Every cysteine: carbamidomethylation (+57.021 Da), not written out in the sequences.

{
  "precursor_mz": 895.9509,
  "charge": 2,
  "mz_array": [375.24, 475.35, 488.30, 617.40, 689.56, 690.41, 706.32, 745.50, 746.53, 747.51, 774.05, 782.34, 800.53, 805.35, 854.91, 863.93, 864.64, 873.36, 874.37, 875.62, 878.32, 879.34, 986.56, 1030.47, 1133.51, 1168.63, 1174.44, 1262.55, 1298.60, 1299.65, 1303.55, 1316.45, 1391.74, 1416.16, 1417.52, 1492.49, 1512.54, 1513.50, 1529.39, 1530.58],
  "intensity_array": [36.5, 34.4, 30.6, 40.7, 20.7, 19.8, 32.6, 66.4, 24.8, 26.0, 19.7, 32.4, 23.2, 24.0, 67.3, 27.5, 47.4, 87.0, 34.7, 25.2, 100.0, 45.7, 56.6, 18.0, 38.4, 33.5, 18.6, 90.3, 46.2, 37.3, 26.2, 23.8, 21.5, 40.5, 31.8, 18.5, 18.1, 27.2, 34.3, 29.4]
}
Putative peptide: none found
Precursor neutral mass: 1789.887 Da

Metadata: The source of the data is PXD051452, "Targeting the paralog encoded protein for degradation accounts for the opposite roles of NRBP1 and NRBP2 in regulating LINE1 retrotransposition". The sample was sourced from Homo sapiens. Sample details: strain: MCF-7; material: cells; extract: immunoprecipitate, in-gel trypsin digest. Cleaved with trypsin. Fragment m/z values are accurate only to about 0.5.